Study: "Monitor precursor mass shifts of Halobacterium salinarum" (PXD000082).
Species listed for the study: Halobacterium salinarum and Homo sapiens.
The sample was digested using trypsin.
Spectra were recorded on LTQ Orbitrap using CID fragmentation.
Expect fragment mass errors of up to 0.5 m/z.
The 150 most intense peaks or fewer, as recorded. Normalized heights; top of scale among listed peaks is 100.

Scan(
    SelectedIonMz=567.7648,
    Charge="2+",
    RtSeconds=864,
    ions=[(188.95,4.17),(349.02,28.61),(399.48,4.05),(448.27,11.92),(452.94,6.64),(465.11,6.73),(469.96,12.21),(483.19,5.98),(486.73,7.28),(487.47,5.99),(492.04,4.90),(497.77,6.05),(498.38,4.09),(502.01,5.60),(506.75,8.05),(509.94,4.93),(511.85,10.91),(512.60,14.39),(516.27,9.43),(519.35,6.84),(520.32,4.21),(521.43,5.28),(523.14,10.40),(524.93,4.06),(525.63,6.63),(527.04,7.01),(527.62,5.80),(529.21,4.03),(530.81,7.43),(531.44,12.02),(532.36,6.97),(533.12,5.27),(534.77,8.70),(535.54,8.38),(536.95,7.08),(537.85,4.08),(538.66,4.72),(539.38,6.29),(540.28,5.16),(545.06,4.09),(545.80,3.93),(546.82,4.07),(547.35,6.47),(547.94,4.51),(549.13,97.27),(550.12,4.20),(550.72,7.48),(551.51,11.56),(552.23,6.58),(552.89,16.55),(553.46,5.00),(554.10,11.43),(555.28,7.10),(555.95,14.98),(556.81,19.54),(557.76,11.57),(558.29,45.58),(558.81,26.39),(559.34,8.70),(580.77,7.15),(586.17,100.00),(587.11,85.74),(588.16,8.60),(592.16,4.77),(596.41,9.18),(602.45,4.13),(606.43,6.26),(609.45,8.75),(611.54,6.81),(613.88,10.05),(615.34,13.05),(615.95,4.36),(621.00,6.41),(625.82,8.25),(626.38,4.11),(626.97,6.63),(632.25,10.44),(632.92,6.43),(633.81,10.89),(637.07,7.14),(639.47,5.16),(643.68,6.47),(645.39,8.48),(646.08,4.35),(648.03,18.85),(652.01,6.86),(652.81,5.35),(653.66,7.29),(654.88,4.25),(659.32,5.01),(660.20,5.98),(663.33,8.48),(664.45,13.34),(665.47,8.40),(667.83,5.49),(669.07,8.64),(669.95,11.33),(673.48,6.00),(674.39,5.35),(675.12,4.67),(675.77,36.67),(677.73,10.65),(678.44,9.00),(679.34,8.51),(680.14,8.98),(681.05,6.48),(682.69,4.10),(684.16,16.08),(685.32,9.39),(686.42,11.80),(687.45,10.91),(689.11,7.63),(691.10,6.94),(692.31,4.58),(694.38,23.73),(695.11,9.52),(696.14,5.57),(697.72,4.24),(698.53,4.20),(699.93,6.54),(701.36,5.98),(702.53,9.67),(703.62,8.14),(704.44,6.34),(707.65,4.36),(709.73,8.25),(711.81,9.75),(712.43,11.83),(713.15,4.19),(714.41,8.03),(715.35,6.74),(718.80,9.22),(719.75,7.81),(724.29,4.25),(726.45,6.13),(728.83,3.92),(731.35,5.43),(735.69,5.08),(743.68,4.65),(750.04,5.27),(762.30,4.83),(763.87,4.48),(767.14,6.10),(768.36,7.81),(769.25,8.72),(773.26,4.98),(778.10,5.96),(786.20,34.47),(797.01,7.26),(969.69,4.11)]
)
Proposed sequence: no peptide assigned
Observed mass: 1133.515 Da